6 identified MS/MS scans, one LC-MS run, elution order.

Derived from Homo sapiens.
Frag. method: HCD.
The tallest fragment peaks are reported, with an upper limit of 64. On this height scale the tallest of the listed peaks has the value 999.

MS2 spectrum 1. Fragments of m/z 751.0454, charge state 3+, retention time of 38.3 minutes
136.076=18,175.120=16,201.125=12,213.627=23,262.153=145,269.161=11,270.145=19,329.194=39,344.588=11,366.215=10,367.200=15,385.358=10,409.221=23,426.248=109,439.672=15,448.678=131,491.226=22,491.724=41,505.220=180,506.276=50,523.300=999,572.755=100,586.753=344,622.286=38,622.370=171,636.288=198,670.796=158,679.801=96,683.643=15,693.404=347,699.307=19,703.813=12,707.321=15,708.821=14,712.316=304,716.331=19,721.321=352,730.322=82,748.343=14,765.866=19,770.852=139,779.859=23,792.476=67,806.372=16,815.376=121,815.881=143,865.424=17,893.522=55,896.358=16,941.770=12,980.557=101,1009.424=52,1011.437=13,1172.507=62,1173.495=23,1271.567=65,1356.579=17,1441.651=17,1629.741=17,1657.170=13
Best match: [+42.0106]-SDENHRDIYVSTVAVPPPGR [secure]
Intensity explained: 85%
Labelled peaks:
| m/z | ion |
|---|---|
| 175.120 | y(1) |
| 329.194 | y(3) |
| 426.248 | y(4) |
| 213.627 | y(4)^2 |
| 523.300 | y(5) |
| 262.153 | y(5)^2 |
| 622.370 | y(6) |
| 693.404 | y(7) |
| 792.476 | y(8) |
| 893.522 | y(9) |
| 980.557 | y(10) |
| 896.358 | b(7) |
| 448.678 | b(7)^2 |
| 1009.424 | b(8) |
| 505.220 | b(8)^2 |
| 1172.507 | b(9) |
| 586.753 | b(9)^2 |
| 1271.567 | b(10) |
| 636.288 | b(10)^2 |
| 679.801 | b(11)^2 |
| 730.322 | b(12)^2 |
| 779.859 | b(13)^2 |
| 1629.741 | b(14) |
| 815.376 | b(14)^2 |
| 409.221 | y(4)-17 |
| 506.276 | y(5)-17 |
| 439.672 | b(7)-18^2 |
| 670.796 | b(11)-18^2 |
| 1441.651 | b(12)-18 |
| 721.321 | b(12)-18^2 |
| 770.852 | b(13)-18^2 |
| 806.372 | b(14)-18^2 |
| 201.125 | int(TV) |
| 136.076 | immonium Y |
| 815.881 | b(14)^2 13C |

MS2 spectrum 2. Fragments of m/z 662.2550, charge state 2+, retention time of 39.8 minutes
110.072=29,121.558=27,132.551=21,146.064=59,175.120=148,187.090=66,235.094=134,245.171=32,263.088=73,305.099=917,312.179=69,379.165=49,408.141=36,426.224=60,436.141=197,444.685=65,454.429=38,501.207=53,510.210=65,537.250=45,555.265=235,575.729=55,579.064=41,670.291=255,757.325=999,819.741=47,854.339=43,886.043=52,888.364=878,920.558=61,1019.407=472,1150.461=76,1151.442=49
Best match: [+42.0106]-MMMMSDENHR [secure]
Intensity explained: 91%
Labelled peaks:
| m/z | ion |
|---|---|
| 175.120 | y(1) |
| 312.179 | y(2) |
| 426.224 | y(3) |
| 555.265 | y(4) |
| 670.291 | y(5) |
| 757.325 | y(6) |
| 379.165 | y(6)^2 |
| 888.364 | y(7) |
| 444.685 | y(7)^2 |
| 1019.407 | y(8) |
| 510.210 | y(8)^2 |
| 1150.461 | y(9) |
| 575.729 | y(9)^2 |
| 305.099 | b(2) |
| 436.141 | b(3) |
| 537.250 | y(4)-18 |
| 501.207 | y(8)-18^2 |
| 146.064 | a(1) |
| 408.141 | a(3) |
| 235.094 | int(MM-28) |
| 263.088 | int(MM) |
| 110.072 | immonium H |

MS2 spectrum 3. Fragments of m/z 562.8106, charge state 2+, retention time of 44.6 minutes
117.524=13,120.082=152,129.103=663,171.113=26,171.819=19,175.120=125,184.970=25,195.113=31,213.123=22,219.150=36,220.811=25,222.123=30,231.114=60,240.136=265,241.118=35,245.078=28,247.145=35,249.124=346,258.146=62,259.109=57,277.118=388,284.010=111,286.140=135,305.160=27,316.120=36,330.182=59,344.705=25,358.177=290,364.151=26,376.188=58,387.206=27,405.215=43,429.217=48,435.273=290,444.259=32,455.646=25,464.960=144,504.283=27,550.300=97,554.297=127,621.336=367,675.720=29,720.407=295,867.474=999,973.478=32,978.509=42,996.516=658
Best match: KEFVADIFR [secure]
Intensity explained: 77%
Labelled peaks:
| m/z | ion |
|---|---|
| 175.120 | y(1) |
| 435.273 | y(3) |
| 550.300 | y(4) |
| 621.336 | y(5) |
| 720.407 | y(6) |
| 867.474 | y(7) |
| 996.516 | y(8) |
| 258.146 | b(2) |
| 405.215 | b(3) |
| 504.283 | b(4) |
| 305.160 | y(2)-17 |
| 978.509 | y(8)-18 |
| 240.136 | b(2)-18 |
| 241.118 | b(2)-17 |
| 387.206 | b(3)-18 |
| 554.297 | precursor-17^2 |
| 171.113 | int(VA) |
| 219.150 | int(FV-28) |
| 247.145 | int(FV) |
| 249.124 | int(EF-28) |
| 259.109 | int(EF-18) |
| 277.118 | int(EF) |
| 286.140 | int(VAD) |
| 358.177 | int(EFV-18) |
| 376.188 | int(EFV) |
| 120.082 | immonium F |

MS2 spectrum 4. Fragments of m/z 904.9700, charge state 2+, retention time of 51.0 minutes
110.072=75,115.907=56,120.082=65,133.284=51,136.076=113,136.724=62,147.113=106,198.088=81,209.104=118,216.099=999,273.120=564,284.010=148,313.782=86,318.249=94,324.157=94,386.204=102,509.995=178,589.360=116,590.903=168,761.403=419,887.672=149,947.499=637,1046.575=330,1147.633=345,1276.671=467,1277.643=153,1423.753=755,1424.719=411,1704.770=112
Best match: NTGIFETVSVGDLTEVK [secure]
Intensity explained: 71%
Labelled peaks:
| m/z | ion |
|---|---|
| 147.113 | y(1) |
| 589.360 | y(5) |
| 761.403 | y(7) |
| 947.499 | y(9) |
| 1046.575 | y(10) |
| 1147.633 | y(11) |
| 1276.671 | y(12) |
| 1423.753 | y(13) |
| 216.099 | b(2) |
| 273.120 | b(3) |
| 386.204 | b(4) |
| 198.088 | b(2)-18 |
| 120.082 | immonium F |

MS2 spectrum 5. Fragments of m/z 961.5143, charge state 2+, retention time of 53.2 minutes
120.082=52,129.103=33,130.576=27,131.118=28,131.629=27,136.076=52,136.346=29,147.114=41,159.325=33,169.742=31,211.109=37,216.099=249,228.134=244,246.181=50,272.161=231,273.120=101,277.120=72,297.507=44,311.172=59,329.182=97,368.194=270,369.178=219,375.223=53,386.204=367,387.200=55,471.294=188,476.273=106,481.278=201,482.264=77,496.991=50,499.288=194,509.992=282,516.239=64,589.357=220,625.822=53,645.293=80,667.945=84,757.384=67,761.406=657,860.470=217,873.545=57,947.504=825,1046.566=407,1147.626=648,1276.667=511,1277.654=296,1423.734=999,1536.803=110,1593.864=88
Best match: LNTGIFETVSVGDLTEVK [secure]
Intensity explained: 85%
Labelled peaks:
| m/z | ion |
|---|---|
| 147.114 | y(1) |
| 246.181 | y(2) |
| 375.223 | y(3) |
| 476.273 | y(4) |
| 589.357 | y(5) |
| 761.406 | y(7) |
| 860.470 | y(8) |
| 947.504 | y(9) |
| 1046.566 | y(10) |
| 1147.626 | y(11) |
| 1276.667 | y(12) |
| 1423.734 | y(13) |
| 1536.803 | y(14) |
| 228.134 | b(2) |
| 329.182 | b(3) |
| 386.204 | b(4) |
| 499.288 | b(5) |
| 129.103 | y(1)-18 |
| 211.109 | b(2)-17 |
| 311.172 | b(3)-18 |
| 368.194 | b(4)-18 |
| 369.178 | b(4)-17 |
| 481.278 | b(5)-18 |
| 482.264 | b(5)-17 |
| 757.384 | b(7)-18 |
| 471.294 | a(5) |
| 216.099 | int(NT) |
| 272.161 | int(TGI) |
| 273.120 | int(NTG) |
| 277.120 | int(FE) |
| 120.082 | immonium F |

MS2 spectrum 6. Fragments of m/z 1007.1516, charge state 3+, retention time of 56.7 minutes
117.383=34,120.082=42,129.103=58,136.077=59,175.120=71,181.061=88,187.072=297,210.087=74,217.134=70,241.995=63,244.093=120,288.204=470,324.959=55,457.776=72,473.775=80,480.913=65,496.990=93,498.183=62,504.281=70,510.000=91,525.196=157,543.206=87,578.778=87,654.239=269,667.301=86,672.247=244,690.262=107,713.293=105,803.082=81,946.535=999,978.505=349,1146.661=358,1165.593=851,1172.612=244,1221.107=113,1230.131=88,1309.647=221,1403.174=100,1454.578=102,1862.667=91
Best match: ESGEGTEPEDELEDDKISLPFVVTDLR [probable]
Intensity explained: 59%
Labelled peaks:
| m/z | ion |
|---|---|
| 175.120 | y(1) |
| 288.204 | y(2) |
| 504.281 | y(4) |
| 946.535 | y(8) |
| 473.775 | y(8)^2 |
| 1146.661 | y(10) |
| 1165.593 | y(20)^2 |
| 1230.131 | y(21)^2 |
| 690.262 | b(7) |
| 1221.107 | y(21)-18^2 |
| 543.206 | b(6)-18 |
| 672.247 | b(7)-18 |
| 187.072 | int(GE) |
| 244.093 | int(GEG) |
| 120.082 | immonium F |